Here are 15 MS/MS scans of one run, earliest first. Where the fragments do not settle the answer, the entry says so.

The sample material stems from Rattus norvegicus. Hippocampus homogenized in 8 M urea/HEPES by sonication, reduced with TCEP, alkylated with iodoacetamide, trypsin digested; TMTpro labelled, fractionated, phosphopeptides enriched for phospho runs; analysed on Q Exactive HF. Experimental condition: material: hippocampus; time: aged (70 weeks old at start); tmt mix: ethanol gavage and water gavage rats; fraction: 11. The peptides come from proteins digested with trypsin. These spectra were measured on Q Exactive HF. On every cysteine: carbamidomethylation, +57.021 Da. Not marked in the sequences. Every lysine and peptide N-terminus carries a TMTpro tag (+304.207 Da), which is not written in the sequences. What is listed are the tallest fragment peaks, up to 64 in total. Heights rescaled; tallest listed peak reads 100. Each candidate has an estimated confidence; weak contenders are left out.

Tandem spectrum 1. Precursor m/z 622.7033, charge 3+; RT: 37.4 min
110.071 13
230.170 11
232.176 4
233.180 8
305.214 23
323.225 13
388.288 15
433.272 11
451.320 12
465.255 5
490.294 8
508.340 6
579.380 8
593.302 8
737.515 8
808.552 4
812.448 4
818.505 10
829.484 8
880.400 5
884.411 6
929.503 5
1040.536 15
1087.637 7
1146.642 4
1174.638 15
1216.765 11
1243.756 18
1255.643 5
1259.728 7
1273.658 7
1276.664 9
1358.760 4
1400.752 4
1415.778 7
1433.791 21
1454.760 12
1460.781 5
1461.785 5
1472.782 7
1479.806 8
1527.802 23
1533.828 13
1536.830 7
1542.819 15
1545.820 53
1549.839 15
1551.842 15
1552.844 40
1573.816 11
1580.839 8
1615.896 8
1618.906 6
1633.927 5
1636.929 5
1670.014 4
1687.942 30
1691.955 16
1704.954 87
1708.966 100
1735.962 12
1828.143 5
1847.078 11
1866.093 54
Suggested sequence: not identified

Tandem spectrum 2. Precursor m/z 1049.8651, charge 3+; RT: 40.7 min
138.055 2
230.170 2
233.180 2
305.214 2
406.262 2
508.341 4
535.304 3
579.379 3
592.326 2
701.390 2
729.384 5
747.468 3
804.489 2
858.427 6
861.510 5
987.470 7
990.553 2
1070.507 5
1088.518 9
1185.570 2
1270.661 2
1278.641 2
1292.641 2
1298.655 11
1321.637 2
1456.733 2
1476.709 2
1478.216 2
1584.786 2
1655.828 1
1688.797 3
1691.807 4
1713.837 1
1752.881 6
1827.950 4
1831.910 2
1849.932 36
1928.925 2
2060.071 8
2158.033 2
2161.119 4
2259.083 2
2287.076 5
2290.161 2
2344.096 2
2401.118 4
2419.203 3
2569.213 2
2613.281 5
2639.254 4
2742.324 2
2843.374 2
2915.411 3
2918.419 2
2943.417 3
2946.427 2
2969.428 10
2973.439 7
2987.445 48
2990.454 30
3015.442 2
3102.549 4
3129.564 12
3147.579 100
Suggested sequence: no confident match

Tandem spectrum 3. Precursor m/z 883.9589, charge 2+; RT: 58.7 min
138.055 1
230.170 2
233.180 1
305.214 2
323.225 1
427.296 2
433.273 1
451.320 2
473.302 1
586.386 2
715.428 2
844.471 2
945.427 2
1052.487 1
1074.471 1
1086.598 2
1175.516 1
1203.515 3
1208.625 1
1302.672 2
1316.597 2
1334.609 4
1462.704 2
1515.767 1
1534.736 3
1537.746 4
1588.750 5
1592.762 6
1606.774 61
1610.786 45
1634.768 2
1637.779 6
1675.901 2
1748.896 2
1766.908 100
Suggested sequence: CSELEEELK plus a sodium ion in place of a proton (+21.982 Da), site not determined (low)
Annotated peaks:
138.055 1 ?
230.170 2 ?
233.180 1 ?
305.214 2 intact tag
323.225 1 ?
427.296 2 ?
433.273 1 ?
451.320 2 y1
473.302 1 ?
586.386 2 ?
715.428 2 y3
844.471 2 y4
945.427 2 ?
1052.487 1 b6
1074.471 1 ?
1086.598 2 y6
1175.516 1 a7
1203.515 3 b7
1208.625 1 ?
1302.672 2 y8
1316.597 2 b8
1334.609 4 ?
1462.704 2 ?
1515.767 1 ?
1534.736 3 ?
1537.746 4 ?
1588.750 5 ?
1592.762 6 ?
1606.774 61 ?
1610.786 45 ?
1634.768 2 ?
1637.779 6 ?
1675.901 2 ?
1748.896 2 ?
1766.908 100 parent

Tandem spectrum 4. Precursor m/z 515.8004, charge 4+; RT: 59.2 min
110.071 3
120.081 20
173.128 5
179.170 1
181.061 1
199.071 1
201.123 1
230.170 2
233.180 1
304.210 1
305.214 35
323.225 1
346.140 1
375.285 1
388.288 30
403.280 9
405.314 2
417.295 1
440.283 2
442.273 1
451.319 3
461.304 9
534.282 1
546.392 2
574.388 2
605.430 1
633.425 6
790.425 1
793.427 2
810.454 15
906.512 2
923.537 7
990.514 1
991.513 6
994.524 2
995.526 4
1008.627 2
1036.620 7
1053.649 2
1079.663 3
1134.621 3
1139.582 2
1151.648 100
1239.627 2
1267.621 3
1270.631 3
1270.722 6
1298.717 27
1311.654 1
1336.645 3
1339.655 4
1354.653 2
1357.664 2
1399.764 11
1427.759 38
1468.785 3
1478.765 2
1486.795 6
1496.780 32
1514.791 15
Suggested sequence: unidentified

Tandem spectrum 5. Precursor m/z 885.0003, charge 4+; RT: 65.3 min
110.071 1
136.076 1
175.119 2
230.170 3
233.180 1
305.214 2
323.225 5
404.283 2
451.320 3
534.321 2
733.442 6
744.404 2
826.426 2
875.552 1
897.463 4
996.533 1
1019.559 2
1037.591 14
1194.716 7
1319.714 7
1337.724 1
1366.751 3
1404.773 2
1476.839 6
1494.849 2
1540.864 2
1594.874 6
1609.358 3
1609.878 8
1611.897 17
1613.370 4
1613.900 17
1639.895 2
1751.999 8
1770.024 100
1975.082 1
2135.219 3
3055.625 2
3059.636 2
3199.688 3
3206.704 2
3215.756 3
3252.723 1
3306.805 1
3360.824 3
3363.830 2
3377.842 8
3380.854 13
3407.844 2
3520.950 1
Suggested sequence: VTLDYRPVIDKTLNEADCATVPPAIR isolated at M+1 (low)
Annotated peaks:
110.071 1 ?
136.076 1 imm(Y)
175.119 2 y1
230.170 3 ?
233.180 1 ?
305.214 2 intact tag
323.225 5 ?
404.283 2 b1
451.320 3 ?
534.321 2 ?
733.442 6 b4
744.404 2 ?
826.426 2 ?
875.552 1 ?
897.463 4 ?
996.533 1 ?
1019.559 2 ?
1037.591 14 ?
1194.716 7 ?
1319.714 7 ?
1337.724 1 ?
1366.751 3 ?
1404.773 2 ?
1476.839 6 b10
1494.849 2 ?
1540.864 2 ?
1594.874 6 ?
1609.358 3 ?
1609.878 8 ?
1611.897 17 ?
1613.370 4 ?
1613.900 17 ?
1639.895 2 ?
1751.999 8 ?
1770.024 100 ?
1975.082 1 ?
2135.219 3 ?
3055.625 2 ?
3059.636 2 ?
3199.688 3 ?
3206.704 2 ?
3215.756 3 ?
3252.723 1 ?
3306.805 1 ?
3360.824 3 ?
3363.830 2 ?
3377.842 8 ?
3380.854 13 ?
3407.844 2 ?
3520.950 1 ?

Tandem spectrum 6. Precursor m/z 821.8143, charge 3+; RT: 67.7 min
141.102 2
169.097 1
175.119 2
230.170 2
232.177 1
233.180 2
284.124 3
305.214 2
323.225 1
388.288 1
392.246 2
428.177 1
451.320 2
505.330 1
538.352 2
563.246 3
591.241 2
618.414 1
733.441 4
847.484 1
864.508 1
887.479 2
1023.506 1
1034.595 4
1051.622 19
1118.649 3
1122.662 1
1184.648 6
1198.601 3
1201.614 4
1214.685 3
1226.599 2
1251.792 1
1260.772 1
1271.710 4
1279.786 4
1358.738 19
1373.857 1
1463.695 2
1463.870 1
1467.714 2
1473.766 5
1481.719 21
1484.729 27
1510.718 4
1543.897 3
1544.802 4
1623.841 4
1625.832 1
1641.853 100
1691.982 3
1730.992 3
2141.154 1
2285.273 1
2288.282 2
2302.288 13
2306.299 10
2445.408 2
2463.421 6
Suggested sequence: SIIDNKPSIDSFSK (high)
Chemical formula: C92[13C]21H186N20[15N]6O33 | Error: +0.3 ppm
Annotated peaks:
141.102 2 ?
169.097 1 ?
175.119 2 ?
230.170 2 ?
232.177 1 ?
233.180 2 ?
284.124 3 ?
305.214 2 intact tag
323.225 1 ?
388.288 1 ?
392.246 2 b1
428.177 1 ?
451.320 2 y1
505.330 1 b2
538.352 2 y2
563.246 3 ?
591.241 2 ?
618.414 1 b3
733.441 4 b4
847.484 1 b5
864.508 1 ?
887.479 2 y5
1023.506 1 ?
1034.595 4 ?
1051.622 19 ?
1118.649 3 ?
1122.662 1 ?
1184.648 6 y8
1198.601 3 ?
1201.614 4 ?
1214.685 3 ?
1226.599 2 ?
1251.792 1 a6
1260.772 1 ?
1271.710 4 ?
1279.786 4 b6
1358.738 19 ?
1373.857 1 ?
1463.695 2 ?
1463.870 1 b8
1467.714 2 ?
1473.766 5 ?
1481.719 21 ?
1484.729 27 ?
1510.718 4 ?
1543.897 3 ?
1544.802 4 ?
1623.841 4 ?
1625.832 1 ?
1641.853 100 ?
1691.982 3 b10
1730.992 3 y10
2141.154 1 ?
2285.273 1 ?
2288.282 2 ?
2302.288 13 ?
2306.299 10 ?
2445.408 2 ?
2463.421 6 parent

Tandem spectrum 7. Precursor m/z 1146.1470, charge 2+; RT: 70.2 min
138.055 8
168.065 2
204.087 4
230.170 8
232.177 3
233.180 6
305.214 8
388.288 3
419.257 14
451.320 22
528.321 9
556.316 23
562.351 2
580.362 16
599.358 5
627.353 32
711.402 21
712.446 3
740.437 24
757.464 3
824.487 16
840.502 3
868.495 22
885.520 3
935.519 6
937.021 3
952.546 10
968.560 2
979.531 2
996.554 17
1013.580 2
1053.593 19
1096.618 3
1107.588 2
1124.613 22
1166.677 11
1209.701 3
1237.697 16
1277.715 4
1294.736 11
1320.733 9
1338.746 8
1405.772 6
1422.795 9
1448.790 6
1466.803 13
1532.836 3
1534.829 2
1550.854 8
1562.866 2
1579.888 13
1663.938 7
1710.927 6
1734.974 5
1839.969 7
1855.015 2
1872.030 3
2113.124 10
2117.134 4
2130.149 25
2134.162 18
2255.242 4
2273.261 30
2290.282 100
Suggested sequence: NHALQQQLTQLMEK isolated at M+1 (very high)
Chemical formula: C87[13C]14H170N24[15N]4O29S
Annotated peaks:
138.055 8 ?
168.065 2 ?
204.087 4 ?
230.170 8 ?
232.177 3 ?
233.180 6 ?
305.214 8 intact tag
388.288 3 ?
419.257 14 b1
451.320 22 y1
528.321 9 a2
556.316 23 b2
562.351 2 y2-H2O
580.362 16 y2
599.358 5 a3
627.353 32 b3
711.402 21 y3
712.446 3 a4
740.437 24 b4
757.464 3 ?
824.487 16 y4
840.502 3 a5
868.495 22 b5
885.520 3 ?
935.519 6 y5-NH3
937.021 3 ?
952.546 10 y5
968.560 2 a6
979.531 2 b6-NH3
996.554 17 b6
1013.580 2 ?
1053.593 19 y6
1096.618 3 a7
1107.588 2 b7-NH3
1124.613 22 b7
1166.677 11 y7
1209.701 3 a8
1237.697 16 b8
1277.715 4 y8-NH3
1294.736 11 y8
1320.733 9 b9-H2O
1338.746 8 b9
1405.772 6 y9-NH3
1422.795 9 y9
1448.790 6 b10-H2O
1466.803 13 b10
1532.836 3 y10-H2O
1534.829 2 ?
1550.854 8 y10
1562.866 2 b11-NH3
1579.888 13 b11
1663.938 7 y11
1710.927 6 b12
1734.974 5 y12
1839.969 7 b13
1855.015 2 y13-NH3
1872.030 3 y13
2113.124 10 ?
2117.134 4 ?
2130.149 25 ?
2134.162 18 ?
2255.242 4 ?
2273.261 30 ?
2290.282 100 parent

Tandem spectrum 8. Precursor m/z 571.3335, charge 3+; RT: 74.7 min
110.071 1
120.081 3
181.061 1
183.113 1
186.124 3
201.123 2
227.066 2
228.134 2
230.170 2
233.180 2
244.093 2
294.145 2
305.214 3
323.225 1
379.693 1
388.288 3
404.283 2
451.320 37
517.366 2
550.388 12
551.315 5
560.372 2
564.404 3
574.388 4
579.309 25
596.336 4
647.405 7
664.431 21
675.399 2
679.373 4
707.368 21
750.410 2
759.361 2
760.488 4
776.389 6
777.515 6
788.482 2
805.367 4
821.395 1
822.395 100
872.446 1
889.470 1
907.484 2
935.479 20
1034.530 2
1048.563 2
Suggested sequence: E[Dehydrated]YQDLLNVK (high)
Chemical formula: C66[13C]14H128N14[15N]4O22 | Error: -0.9 ppm
Annotated peaks:
110.071 1 ?
120.081 3 ?
181.061 1 ?
183.113 1 ?
186.124 3 ?
201.123 2 ?
227.066 2 ?
228.134 2 internal-LN
230.170 2 ?
233.180 2 ?
244.093 2 internal-QD
294.145 2 ?
305.214 3 intact tag
323.225 1 ?
379.693 1 ?
388.288 3 ?
404.283 2 ?
451.320 37 y1
517.366 2 ?
550.388 12 y2
551.315 5 a2
560.372 2 ?
564.404 3 ?
574.388 4 ?
579.309 25 b2
596.336 4 ?
647.405 7 y3-NH3
664.431 21 y3
675.399 2 ?
679.373 4 a3
707.368 21 b3
750.410 2 ?
759.361 2 ?
760.488 4 y4-NH3
776.389 6 ?
777.515 6 y4
788.482 2 ?
805.367 4 b4-NH3
821.395 1 ?
822.395 100 b4
872.446 1 ?
889.470 1 ?
907.484 2 a5
935.479 20 b5
1034.530 2 ?
1048.563 2 b6

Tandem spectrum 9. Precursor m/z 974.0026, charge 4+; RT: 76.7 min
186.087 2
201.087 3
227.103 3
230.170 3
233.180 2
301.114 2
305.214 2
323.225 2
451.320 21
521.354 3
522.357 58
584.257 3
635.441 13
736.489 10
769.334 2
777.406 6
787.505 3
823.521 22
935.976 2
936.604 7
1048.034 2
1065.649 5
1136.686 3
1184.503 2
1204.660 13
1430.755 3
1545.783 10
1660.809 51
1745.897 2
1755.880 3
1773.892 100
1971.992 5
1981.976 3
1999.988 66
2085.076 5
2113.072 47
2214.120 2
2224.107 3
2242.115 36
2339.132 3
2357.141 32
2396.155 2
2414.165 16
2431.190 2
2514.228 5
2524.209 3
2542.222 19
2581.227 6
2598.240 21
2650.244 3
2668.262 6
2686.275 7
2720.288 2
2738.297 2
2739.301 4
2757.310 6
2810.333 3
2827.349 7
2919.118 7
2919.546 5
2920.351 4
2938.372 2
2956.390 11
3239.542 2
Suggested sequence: TGAAGDSLARPEDDLPEIEN[Deamidated]GQGSAAEISTIAK (very high)
Chemical formula: C152[13C]14H272N40[15N]4O62 | Error: -0.6 ppm
Annotated peaks:
186.087 2 internal-GQ
201.087 3 internal-AE
227.103 3 internal-PE
230.170 3 ?
233.180 2 ?
301.114 2 internal-N[Deamidated]GQ
305.214 2 intact tag
323.225 2 ?
451.320 21 y1
521.354 3 ?
522.357 58 y2
584.257 3 internal-PEIEN[Deamidated]
635.441 13 y3
736.489 10 y4
769.334 2 ?
777.406 6 b6
787.505 3 ?
823.521 22 y5
935.976 2 b16++
936.604 7 y6
1048.034 2 b18-H2O++
1065.649 5 y7
1136.686 3 y8
1184.503 2 ?
1204.660 13 b10
1430.755 3 b12
1545.783 10 b13
1660.809 51 b14
1745.897 2 a15
1755.880 3 b15-H2O
1773.892 100 b15
1971.992 5 a17
1981.976 3 b17-H2O
1999.988 66 b17
2085.076 5 a18
2113.072 47 b18
2214.120 2 a19
2224.107 3 b19-H2O
2242.115 36 b19
2339.132 3 b20-H2O
2357.141 32 b20
2396.155 2 b21-H2O
2414.165 16 b21
2431.190 2 ?
2514.228 5 a22
2524.209 3 b22-H2O
2542.222 19 b22
2581.227 6 b23-H2O
2598.240 21 ?
2650.244 3 ?
2668.262 6 b24-H2O
2686.275 7 b24
2720.288 2 ?
2738.297 2 ?
2739.301 4 b25-H2O
2757.310 6 b25
2810.333 3 b26-H2O
2827.349 7 ?
2919.118 7 ?
2919.546 5 ?
2920.351 4 ?
2938.372 2 ?
2956.390 11 ?
3239.542 2 ?

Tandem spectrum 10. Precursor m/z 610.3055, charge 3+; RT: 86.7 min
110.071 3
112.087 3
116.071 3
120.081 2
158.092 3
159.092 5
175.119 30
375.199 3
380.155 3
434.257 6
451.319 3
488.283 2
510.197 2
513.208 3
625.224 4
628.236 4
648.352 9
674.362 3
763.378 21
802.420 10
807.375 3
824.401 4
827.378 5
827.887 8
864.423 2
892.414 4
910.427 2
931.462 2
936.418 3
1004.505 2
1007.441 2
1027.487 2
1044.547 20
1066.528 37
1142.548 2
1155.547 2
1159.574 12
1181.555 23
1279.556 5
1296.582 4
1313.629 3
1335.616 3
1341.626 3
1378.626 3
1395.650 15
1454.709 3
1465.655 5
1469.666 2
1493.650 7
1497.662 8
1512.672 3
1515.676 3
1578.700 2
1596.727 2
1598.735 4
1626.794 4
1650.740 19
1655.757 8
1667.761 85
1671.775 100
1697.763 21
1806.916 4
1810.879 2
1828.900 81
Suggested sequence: EVDDLEQWIAER and a sodium ion in place of a proton (+21.982 Da), position not fixed by the fragments (high)
Annotated peaks:
110.071 3 ?
112.087 3 imm(R-NH3)
116.071 3 ?
120.081 2 ?
158.092 3 y1-NH3
159.092 5 imm(W)
175.119 30 y1
375.199 3 y3
380.155 3 ?
434.257 6 b1
451.319 3 ?
488.283 2 y4
510.197 2 ?
513.208 3 ?
625.224 4 ?
628.236 4 ?
648.352 9 b3
674.362 3 y5
763.378 21 b4
802.420 10 y6
807.375 3 ?
824.401 4 ?
827.378 5 ?
827.887 8 ?
864.423 2 ?
892.414 4 ?
910.427 2 ?
931.462 2 ?
936.418 3 y7-NH3
1004.505 2 ?
1007.441 2 ?
1027.487 2 b6
1044.547 20 ?
1066.528 37 y8
1142.548 2 ?
1155.547 2 b7
1159.574 12 ?
1181.555 23 y9
1279.556 5 y10-NH3
1296.582 4 y10
1313.629 3 a8
1335.616 3 ?
1341.626 3 b8
1378.626 3 y11-NH3
1395.650 15 y11
1454.709 3 b9
1465.655 5 ?
1469.666 2 ?
1493.650 7 ?
1497.662 8 ?
1512.672 3 ?
1515.676 3 ?
1578.700 2 ?
1596.727 2 ?
1598.735 4 ?
1626.794 4 ?
1650.740 19 ?
1655.757 8 ?
1667.761 85 ?
1671.775 100 ?
1697.763 21 ?
1806.916 4 ?
1810.879 2 ?
1828.900 81 parent

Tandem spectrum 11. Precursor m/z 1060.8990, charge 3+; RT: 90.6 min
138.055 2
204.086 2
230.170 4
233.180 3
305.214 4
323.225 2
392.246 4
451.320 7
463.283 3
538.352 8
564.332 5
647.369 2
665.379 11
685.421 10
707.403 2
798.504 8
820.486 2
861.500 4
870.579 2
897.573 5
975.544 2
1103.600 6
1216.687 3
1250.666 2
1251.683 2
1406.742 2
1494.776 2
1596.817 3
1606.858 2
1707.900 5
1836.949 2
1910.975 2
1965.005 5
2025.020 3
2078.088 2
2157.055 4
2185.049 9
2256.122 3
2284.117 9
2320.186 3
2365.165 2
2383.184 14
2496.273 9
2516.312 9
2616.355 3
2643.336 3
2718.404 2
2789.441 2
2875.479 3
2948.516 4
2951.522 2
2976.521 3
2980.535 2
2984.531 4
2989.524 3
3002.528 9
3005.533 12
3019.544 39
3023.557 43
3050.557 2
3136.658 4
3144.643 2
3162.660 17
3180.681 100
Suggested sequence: none found

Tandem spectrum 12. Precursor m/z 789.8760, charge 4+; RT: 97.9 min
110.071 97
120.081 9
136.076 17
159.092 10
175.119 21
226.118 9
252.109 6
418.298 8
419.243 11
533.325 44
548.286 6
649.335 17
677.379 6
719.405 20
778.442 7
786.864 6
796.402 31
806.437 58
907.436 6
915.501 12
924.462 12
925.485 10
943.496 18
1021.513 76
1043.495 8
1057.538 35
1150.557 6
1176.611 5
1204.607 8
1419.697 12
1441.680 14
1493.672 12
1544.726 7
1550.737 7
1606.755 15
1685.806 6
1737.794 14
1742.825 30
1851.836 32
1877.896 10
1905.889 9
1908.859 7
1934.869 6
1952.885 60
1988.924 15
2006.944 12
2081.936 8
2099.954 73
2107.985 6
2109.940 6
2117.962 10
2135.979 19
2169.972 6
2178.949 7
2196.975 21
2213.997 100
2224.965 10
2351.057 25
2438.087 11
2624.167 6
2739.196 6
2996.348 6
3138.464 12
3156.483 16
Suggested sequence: unknown

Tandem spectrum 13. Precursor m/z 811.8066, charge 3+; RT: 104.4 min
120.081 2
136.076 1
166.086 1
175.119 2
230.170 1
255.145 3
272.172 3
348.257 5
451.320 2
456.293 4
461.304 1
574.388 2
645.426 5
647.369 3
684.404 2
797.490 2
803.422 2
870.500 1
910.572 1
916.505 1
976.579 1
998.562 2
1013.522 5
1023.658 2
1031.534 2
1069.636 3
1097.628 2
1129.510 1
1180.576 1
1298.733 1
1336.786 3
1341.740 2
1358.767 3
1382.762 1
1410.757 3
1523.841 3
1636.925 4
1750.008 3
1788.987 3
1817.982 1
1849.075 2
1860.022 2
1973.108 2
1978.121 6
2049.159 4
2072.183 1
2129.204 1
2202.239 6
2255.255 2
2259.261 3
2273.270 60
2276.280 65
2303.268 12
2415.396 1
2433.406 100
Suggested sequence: GVLAPYAVPSELLLVEAIPR and a sodium ion in place of a proton (+21.982 Da), position not fixed by the fragments (high)
Annotated peaks:
120.081 2 ?
136.076 1 imm(Y)
166.086 1 ?
175.119 2 y1
230.170 1 ?
255.145 3 y2-NH3
272.172 3 y2
348.257 5 ?
451.320 2 ?
456.293 4 y4
461.304 1 b2
574.388 2 b3
645.426 5 b4
647.369 3 ?
684.404 2 y6
797.490 2 y7
803.422 2 ?
870.500 1 ?
910.572 1 y8
916.505 1 ?
976.579 1 b7
998.562 2 ?
1013.522 5 ?
1023.658 2 y9
1031.534 2 ?
1069.636 3 ?
1097.628 2 ?
1129.510 1 ?
1180.576 1 ?
1298.733 1 ?
1336.786 3 ?
1341.740 2 y12-NH3
1358.767 3 y12
1382.762 1 a11
1410.757 3 b11
1523.841 3 b12
1636.925 4 b13
1750.008 3 b14
1788.987 3 y16
1817.982 1 ?
1849.075 2 b15
1860.022 2 y17
1973.108 2 y18
1978.121 6 b16
2049.159 4 b17
2072.183 1 y19
2129.204 1 ?
2202.239 6 ?
2255.255 2 ?
2259.261 3 ?
2273.270 60 ?
2276.280 65 ?
2303.268 12 ?
2415.396 1 ?
2433.406 100 parent

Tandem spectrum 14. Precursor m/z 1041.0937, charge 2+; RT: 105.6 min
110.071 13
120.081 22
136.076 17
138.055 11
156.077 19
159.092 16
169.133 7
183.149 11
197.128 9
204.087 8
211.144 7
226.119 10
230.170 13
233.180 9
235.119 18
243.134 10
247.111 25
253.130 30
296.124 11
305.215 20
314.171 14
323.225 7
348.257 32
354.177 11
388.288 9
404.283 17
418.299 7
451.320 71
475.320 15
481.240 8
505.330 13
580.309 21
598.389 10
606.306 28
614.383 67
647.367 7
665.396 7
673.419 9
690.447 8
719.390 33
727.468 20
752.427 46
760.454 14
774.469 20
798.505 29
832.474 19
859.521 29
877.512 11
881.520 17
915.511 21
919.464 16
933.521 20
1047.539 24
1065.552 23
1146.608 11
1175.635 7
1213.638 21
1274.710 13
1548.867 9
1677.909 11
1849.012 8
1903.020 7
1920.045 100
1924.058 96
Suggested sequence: VEMLEIIEAIYK, carrying a sodium ion in place of a proton (+21.982 Da) at an undetermined site (high)
Annotated peaks:
110.071 13 ?
120.081 22 ?
136.076 17 imm(Y)
138.055 11 ?
156.077 19 ?
159.092 16 ?
169.133 7 ?
183.149 11 ?
197.128 9 ?
204.087 8 ?
211.144 7 ?
226.119 10 ?
230.170 13 ?
233.180 9 ?
235.119 18 ?
243.134 10 ?
247.111 25 ?
253.130 30 ?
296.124 11 ?
305.215 20 intact tag
314.171 14 ?
323.225 7 ?
348.257 32 ?
354.177 11 ?
388.288 9 ?
404.283 17 b1
418.299 7 ?
451.320 71 y1
475.320 15 ?
481.240 8 ?
505.330 13 a2
580.309 21 ?
598.389 10 ?
606.306 28 ?
614.383 67 y2
647.367 7 ?
665.396 7 ?
673.419 9 ?
690.447 8 ?
719.390 33 ?
727.468 20 y3
752.427 46 ?
760.454 14 ?
774.469 20 ?
798.505 29 y4
832.474 19 ?
859.521 29 ?
877.512 11 ?
881.520 17 ?
915.511 21 ?
919.464 16 ?
933.521 20 ?
1047.539 24 ?
1065.552 23 ?
1146.608 11 ?
1175.635 7 ?
1213.638 21 ?
1274.710 13 ?
1548.867 9 y10
1677.909 11 y11
1849.012 8 ?
1903.020 7 ?
1920.045 100 ?
1924.058 96 ?

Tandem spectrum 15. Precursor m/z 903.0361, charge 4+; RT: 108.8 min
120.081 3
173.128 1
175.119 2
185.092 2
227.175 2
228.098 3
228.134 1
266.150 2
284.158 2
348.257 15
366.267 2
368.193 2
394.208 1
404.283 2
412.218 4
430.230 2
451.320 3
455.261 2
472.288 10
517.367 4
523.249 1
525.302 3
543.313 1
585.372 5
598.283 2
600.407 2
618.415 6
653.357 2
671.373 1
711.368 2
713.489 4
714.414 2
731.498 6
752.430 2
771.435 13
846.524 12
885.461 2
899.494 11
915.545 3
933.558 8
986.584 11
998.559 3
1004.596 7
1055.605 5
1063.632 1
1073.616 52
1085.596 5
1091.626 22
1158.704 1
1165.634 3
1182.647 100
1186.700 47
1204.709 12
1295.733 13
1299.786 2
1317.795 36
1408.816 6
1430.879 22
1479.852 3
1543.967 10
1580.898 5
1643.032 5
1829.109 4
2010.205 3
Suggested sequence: VLTLDSASILLLVQGTVTAIIPSVQGEIPLSR isolated at M+1 (very high)
Chemical formula: C157[13C]7H284N38[15N]2O49
Annotated peaks:
120.081 3 ?
173.128 1 ?
175.119 2 y1
185.092 2 internal-PS
227.175 2 internal-IL
228.098 3 ?
228.134 1 y4-NH3++
266.150 2 internal-PSV-H2O
284.158 2 internal-PSV
348.257 15 ?
366.267 2 ?
368.193 2 ?
394.208 1 ?
404.283 2 b1
412.218 4 internal-PSVQ
430.230 2 ?
451.320 3 ?
455.261 2 y4-NH3
472.288 10 y4
517.367 4 b2
523.249 1 ?
525.302 3 ?
543.313 1 ?
585.372 5 y5
598.283 2 internal-PSVQGE
600.407 2 b3-H2O
618.415 6 b3
653.357 2 ?
671.373 1 ?
711.368 2 ?
713.489 4 b4-H2O
714.414 2 y6
731.498 6 b4
752.430 2 ?
771.435 13 y7
846.524 12 b5
885.461 2 ?
899.494 11 y8
915.545 3 b6-H2O
933.558 8 b6
986.584 11 b7-H2O
998.559 3 y9
1004.596 7 b7
1055.605 5 ?
1063.632 1 a8
1073.616 52 b8-H2O
1085.596 5 y10
1091.626 22 b8
1158.704 1 ?
1165.634 3 ?
1182.647 100 y11
1186.700 47 b9-H2O
1204.709 12 b9
1295.733 13 y12
1299.786 2 b10-H2O
1317.795 36 b10
1408.816 6 y13
1430.879 22 b11
1479.852 3 y14
1543.967 10 b12
1580.898 5 y15
1643.032 5 b13
1829.109 4 ?
2010.205 3 b17-H2O